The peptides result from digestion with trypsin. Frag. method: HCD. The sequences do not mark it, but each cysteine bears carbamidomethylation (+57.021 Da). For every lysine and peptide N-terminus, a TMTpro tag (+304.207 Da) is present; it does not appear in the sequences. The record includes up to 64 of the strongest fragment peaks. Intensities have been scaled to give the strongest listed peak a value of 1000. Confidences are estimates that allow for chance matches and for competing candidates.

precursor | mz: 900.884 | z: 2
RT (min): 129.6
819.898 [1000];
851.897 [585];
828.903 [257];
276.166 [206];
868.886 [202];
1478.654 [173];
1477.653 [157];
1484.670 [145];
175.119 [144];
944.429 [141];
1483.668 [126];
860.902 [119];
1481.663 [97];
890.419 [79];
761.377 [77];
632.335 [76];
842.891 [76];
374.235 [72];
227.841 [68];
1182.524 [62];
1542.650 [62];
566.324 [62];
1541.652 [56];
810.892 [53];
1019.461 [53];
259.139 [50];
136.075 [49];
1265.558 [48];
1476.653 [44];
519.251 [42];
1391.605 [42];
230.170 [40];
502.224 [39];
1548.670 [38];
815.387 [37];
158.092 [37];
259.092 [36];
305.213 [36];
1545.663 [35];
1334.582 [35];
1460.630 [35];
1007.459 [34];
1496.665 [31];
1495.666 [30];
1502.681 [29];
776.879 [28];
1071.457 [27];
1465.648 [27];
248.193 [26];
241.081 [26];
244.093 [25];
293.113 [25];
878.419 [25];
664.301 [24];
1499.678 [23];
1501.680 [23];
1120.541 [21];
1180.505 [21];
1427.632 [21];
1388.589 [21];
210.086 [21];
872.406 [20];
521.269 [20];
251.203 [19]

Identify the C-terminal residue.
The residue is arginine (R).

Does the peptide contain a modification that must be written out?
Yes, the peptide bears phosphorylation on S1 and oxidation on M2.

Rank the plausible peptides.
S[+79.9663]M[+15.9949]YEEEINETR
Conf.: confident, 99%

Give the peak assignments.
[(136.075, "Imm-Y"), (158.092, "y1-NH3+"), (175.119, "y1+"), (259.139, "y2-NH3+"), (276.166, "y2+"), (305.213, "cleaved tag"), (502.224, "y4-NH3+"), (519.251, "y4+"), (521.269, "b2-H3PO4+"), (632.335, "y5+"), (761.377, "y6+"), (851.897, "precursor-H3PO4++"), (868.886, "precursor-CH4SO++"), (872.406, "y7-H2O+"), (890.419, "y7+"), (1019.461, "y8+"), (1071.457, "b6-H3PO4+"), (1182.524, "y9+"), (1265.558, "y10-CH4SO+"), (1427.632, "b9-H3PO4+")]